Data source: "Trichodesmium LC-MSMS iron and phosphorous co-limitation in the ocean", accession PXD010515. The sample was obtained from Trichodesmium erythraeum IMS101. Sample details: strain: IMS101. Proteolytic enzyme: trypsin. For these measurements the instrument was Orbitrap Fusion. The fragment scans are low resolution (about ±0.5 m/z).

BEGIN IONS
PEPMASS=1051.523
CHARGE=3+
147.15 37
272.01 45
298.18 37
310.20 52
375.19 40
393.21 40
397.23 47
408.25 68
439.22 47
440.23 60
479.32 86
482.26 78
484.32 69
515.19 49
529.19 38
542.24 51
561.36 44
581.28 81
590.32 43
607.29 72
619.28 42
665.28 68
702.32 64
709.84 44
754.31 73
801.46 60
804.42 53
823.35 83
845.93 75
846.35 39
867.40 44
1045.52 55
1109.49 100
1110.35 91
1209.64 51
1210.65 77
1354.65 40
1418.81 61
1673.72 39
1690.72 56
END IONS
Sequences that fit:
  EGMTGVASLYEPDIPSSPLVEIIM(ox)QAFNK [fairly high]
Modifications: oxidation on M24
Chemical formula: C140H222N32O46S2
Calculated mass: 3151.5457 Da
Backbone bonds with an ion: 11 of 28
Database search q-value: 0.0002
From protein: Fungal lipase-type domain-containing protein (Tery_3825, Q10Y05)
Protein's organism: Trichodesmium erythraeum
Stretches of unproven order: E1-S8, Y10-I14, P15-S17, P18-V20, E21-I22, F27-N28
Annotation: y(9) (1109.49), y(4) (479.32), y(21)++ (1210.65), y(15)++ (845.93), y(6) (754.31), y(5) (607.29), y(3) (408.25), y(12) (1418.81), precursor-H2O+++ (1045.52), y(12)++ (709.84), y(7) (867.40), b(9) (846.35), y(1) (147.15)